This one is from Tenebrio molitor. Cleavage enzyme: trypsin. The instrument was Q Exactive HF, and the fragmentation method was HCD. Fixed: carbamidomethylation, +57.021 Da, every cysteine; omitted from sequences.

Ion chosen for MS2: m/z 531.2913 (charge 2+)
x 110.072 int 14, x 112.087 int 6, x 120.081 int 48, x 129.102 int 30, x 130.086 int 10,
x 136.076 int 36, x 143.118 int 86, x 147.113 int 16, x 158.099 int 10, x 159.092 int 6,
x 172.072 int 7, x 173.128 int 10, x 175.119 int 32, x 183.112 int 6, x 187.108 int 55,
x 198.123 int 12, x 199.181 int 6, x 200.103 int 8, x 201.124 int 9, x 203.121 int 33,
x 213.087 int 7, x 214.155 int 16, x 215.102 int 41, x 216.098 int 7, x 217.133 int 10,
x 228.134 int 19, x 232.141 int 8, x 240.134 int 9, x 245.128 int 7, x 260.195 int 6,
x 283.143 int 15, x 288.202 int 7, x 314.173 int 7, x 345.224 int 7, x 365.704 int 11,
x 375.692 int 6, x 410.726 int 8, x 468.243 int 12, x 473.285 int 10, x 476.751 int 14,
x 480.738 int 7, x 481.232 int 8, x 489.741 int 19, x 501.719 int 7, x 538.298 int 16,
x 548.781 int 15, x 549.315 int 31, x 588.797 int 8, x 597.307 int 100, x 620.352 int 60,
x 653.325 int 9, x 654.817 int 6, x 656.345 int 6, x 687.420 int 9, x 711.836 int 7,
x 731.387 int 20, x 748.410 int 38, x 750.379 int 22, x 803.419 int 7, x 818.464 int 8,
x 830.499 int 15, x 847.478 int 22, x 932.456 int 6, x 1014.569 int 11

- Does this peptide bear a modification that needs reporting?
  No reportable modification.

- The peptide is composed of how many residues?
  10 amino acid residues.

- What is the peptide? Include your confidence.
  DVVQAGFLGR
ID confidence: confident, 99%

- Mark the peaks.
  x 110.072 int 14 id n/a, x 112.087 int 6 id imm R-NH3, x 120.081 int 48 id imm F, x 129.102 int 30 id n/a, x 130.086 int 10 id n/a,
x 136.076 int 36 id n/a, x 143.118 int 86 id n/a, x 147.113 int 16 id n/a, x 158.099 int 10 id n/a, x 159.092 int 6 id n/a,
x 172.072 int 7 id n/a, x 173.128 int 10 id n/a, x 175.119 int 32 id y(1), x 183.112 int 6 id n/a, x 187.108 int 55 id a(2),
x 198.123 int 12 id n/a, x 199.181 int 6 id n/a, x 200.103 int 8 id n/a, x 201.124 int 9 id n/a, x 203.121 int 33 id n/a,
x 213.087 int 7 id n/a, x 214.155 int 16 id n/a, x 215.102 int 41 id b(2), x 216.098 int 7 id n/a, x 217.133 int 10 id n/a,
x 228.134 int 19 id n/a, x 232.141 int 8 id y(2), x 240.134 int 9 id n/a, x 245.128 int 7 id n/a, x 260.195 int 6 id n/a,
x 283.143 int 15 id n/a, x 288.202 int 7 id n/a, x 314.173 int 7 id b(3), x 345.224 int 7 id y(3), x 365.704 int 11 id n/a,
x 375.692 int 6 id n/a, x 410.726 int 8 id n/a, x 468.243 int 12 id n/a, x 473.285 int 10 id n/a, x 476.751 int 14 id n/a,
x 480.738 int 7 id n/a, x 481.232 int 8 id n/a, x 489.741 int 19 id n/a, x 501.719 int 7 id n/a, x 538.298 int 16 id n/a,
x 548.781 int 15 id n/a, x 549.315 int 31 id y(5), x 588.797 int 8 id n/a, x 597.307 int 100 id n/a, x 620.352 int 60 id y(6),
x 653.325 int 9 id n/a, x 654.817 int 6 id n/a, x 656.345 int 6 id n/a, x 687.420 int 9 id n/a, x 711.836 int 7 id n/a,
x 731.387 int 20 id y(7)-NH3, x 748.410 int 38 id y(7), x 750.379 int 22 id n/a, x 803.419 int 7 id n/a, x 818.464 int 8 id n/a,
x 830.499 int 15 id n/a, x 847.478 int 22 id y(8), x 932.456 int 6 id n/a, x 1014.569 int 11 id n/a

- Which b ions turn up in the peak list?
  b2 and b3.

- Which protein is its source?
  Enoyl-CoA hydratase (GEV33_006393, A0A8J6LEB6), residues 353 to 362.

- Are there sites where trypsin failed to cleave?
  None present.